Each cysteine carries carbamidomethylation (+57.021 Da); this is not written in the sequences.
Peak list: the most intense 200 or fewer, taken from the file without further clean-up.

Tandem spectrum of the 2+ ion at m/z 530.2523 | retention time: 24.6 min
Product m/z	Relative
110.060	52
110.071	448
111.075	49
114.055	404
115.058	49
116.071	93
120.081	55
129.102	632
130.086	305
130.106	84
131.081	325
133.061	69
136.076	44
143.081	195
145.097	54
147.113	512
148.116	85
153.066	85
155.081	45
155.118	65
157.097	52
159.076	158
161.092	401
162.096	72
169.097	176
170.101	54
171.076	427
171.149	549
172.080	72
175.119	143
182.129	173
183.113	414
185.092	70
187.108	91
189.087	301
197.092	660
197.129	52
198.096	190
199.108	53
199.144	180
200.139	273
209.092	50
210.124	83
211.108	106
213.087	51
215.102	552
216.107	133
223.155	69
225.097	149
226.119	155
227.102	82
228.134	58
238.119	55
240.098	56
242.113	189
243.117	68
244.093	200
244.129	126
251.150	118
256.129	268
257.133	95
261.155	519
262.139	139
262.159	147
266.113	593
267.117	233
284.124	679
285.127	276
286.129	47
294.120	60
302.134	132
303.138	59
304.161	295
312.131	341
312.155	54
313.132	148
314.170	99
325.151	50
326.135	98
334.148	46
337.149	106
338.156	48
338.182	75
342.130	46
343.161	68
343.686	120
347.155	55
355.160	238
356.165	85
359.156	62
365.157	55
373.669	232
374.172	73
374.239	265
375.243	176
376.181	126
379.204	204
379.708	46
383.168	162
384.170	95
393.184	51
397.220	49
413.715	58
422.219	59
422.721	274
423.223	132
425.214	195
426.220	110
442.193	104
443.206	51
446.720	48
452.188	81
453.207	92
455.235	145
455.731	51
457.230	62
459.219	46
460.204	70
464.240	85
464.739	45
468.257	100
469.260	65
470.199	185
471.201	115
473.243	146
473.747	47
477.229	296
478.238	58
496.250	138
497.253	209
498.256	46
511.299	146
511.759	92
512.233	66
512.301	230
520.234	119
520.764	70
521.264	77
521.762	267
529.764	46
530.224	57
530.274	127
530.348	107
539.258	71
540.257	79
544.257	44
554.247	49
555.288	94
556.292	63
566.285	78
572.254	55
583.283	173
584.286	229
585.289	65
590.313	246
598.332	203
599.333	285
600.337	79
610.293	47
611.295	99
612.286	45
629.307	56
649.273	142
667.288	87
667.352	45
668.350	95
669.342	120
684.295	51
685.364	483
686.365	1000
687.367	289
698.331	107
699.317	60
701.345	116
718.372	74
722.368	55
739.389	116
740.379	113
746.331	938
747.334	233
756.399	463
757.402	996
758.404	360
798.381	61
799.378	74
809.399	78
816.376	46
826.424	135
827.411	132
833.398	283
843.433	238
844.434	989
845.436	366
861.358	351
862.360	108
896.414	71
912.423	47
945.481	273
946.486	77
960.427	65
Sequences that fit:
* VVDPETDER (strong)
Precursor mass error: +1.9 ppm; Matched intensity: 11%; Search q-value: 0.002; From protein: Na(+)/H(+) exchange regulatory cofactor NHE-RF1 (NHERF1, Q3SZK8); Taxon: Bos taurus; Specificity: one end was not made by the enzyme; Residues whose order the peaks leave open: T6-D7
Annotation: 175.119 y1 | 304.161 y2 | 520.234 y4 | 649.273 y5 | 746.331 y6 | 373.669 y6 2+ | 861.358 y7 | 960.427 y8 | 199.144 b2 | 314.170 b3 | 365.157 y6-NH3 2+ | 171.149 a2 | 374.172 y6 2+ isotope | 747.334 y6 isotope | 862.360 y7 isotope

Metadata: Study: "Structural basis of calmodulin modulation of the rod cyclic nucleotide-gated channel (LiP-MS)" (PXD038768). Source species: Bos taurus. Sample conditions: material: rod outer segment membranes. For digestion, trypsin was used. The fragmentation method was HCD, and the measurements were made on Orbitrap Exploris 480.